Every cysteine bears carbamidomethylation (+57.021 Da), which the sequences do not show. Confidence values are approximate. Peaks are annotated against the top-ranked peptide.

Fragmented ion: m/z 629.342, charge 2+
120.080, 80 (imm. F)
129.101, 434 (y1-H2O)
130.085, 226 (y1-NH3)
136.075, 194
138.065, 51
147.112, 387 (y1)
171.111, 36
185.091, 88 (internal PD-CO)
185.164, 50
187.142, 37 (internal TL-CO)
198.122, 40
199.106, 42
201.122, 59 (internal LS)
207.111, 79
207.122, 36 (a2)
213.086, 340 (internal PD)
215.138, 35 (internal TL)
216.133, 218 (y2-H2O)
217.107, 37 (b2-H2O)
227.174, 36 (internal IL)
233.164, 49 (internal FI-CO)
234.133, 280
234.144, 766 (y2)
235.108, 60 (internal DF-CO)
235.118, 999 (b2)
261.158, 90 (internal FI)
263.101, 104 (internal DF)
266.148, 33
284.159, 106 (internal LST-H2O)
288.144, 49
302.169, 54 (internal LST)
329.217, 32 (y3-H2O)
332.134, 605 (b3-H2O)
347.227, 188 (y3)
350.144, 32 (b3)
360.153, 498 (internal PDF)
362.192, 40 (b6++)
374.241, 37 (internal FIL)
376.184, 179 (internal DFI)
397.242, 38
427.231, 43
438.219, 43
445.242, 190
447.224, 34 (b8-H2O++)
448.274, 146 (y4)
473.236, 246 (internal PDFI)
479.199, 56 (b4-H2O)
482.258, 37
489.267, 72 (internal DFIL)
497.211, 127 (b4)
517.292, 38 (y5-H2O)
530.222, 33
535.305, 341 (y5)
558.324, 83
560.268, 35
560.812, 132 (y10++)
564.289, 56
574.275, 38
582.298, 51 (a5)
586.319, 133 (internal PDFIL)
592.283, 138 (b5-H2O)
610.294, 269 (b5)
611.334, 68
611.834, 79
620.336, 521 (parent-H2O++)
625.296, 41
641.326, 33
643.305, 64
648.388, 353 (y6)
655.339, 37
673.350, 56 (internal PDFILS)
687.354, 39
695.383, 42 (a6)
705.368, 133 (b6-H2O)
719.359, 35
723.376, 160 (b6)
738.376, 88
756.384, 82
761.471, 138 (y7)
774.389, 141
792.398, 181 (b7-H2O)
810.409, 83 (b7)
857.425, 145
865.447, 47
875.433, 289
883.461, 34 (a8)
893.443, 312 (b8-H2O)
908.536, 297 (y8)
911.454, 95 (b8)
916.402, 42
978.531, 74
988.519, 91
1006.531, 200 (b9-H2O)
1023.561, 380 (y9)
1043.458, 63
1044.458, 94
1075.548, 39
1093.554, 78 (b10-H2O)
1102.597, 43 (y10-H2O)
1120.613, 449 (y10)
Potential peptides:
* HPDFILSTLSK (99%)
Modified residues: none | Formula: C58H92N14O17 | Monoisotopic mass: 1256.6765 Da | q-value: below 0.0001 | Source protein: Metal dependent phosphohydrolase (Fjoh_2905, A5FFU3) | Protein positions: 298-308 | Organism: Flavobacterium johnsoniae | Order not fixed by the main ion series: none

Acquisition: The sample material stems from Flavobacterium johnsoniae UW101. Recorded for this sample: strain: UW101; material: soluble fraction; extract: SDS-PAGE gel bands, trypsin digest. Proteolytic enzyme: trypsin. Spectra from Orbitrap Fusion Lumos.